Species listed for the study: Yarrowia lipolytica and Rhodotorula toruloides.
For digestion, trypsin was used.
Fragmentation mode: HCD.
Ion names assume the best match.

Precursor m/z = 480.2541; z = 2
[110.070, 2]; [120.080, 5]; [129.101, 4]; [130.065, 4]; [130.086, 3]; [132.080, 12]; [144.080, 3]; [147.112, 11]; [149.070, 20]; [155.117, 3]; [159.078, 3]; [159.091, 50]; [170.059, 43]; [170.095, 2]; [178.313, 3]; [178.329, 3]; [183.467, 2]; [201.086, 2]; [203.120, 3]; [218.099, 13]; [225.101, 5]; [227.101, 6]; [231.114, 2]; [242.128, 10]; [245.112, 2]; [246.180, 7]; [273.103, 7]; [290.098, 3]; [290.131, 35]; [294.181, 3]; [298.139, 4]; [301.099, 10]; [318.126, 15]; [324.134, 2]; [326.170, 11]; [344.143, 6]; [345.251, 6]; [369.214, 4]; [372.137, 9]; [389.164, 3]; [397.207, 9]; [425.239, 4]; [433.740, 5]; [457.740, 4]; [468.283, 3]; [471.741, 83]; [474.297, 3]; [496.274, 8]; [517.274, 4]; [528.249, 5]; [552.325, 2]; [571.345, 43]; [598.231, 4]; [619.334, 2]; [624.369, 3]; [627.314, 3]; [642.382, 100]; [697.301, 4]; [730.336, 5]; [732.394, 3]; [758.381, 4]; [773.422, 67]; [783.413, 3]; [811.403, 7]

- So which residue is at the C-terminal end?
  Lysine [K].

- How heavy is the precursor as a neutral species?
  958.494 Da, from (m/z − 1.00728) × 2.

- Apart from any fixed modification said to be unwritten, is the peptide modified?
  Modifications to report: none.

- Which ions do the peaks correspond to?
  147.112 y1 +K; 246.180 y2 +V; 345.251 y3 +V; 474.297 y4 +E; 571.345 y5 +P; 642.382 y6 +A; 773.422 y7 +M; 318.126 b2 +WM; 389.164 b3 +A; 129.101 y1-18; 130.086 y1-17; 624.369 y6-18; 290.131 a2; 471.741 precursor-17(2+); 227.101 internal PE; 298.139 internal APE; 326.170 internal PEV; 397.207 internal APEV; 425.239 internal PEVV; 159.091 W immonium

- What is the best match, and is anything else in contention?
  WMAPEVVK [very high, 99%]

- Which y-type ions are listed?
  y1, y2, y3, y4, y5, y6 and y7.

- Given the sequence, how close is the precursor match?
  Error -1.0 ppm vs. calculated m/z 480.2546.